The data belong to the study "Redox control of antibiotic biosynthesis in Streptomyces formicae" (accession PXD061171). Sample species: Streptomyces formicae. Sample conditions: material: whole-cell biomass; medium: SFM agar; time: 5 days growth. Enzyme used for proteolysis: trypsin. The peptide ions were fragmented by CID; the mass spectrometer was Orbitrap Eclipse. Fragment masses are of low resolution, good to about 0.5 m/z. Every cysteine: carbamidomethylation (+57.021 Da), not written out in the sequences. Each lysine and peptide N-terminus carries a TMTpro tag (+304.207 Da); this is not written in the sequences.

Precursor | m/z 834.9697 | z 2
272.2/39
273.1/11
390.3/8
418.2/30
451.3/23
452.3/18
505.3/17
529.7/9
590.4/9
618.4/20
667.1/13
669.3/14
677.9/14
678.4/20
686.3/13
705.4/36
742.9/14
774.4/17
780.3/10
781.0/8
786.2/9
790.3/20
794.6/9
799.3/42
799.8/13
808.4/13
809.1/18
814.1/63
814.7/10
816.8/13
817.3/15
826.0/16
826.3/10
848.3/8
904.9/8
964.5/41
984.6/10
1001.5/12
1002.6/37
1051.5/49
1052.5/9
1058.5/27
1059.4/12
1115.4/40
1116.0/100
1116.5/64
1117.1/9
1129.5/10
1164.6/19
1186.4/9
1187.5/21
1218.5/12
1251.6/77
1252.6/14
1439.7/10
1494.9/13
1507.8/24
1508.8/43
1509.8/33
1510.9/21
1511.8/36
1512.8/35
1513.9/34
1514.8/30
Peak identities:
ion	m/z
y(6)	780.3
y(8)	964.5
y(9)	1051.5
y(10)	1164.6
y(11)	1251.6
b(1)	418.2
b(2)	505.3
b(3)	618.4
b(4)	705.4
b(7)	1002.6
b(11)	1494.9
b(7)-H2O	984.6
a(1)	390.3
a(3)	590.4
a(5)	774.4
prec-H2O++	826.0
y(9) isotope	1052.5
y(11) isotope	1252.6
Match: LSLSPSLPTMYR, probability 0.99
Modified residues: only the fixed ones
Theoretical neutral mass: 1667.9241 Da
Share of listed intensity explained: 30%
Backbone bonds with an ion: 7 of 11
Precursor neutral mass: 1667.925 Da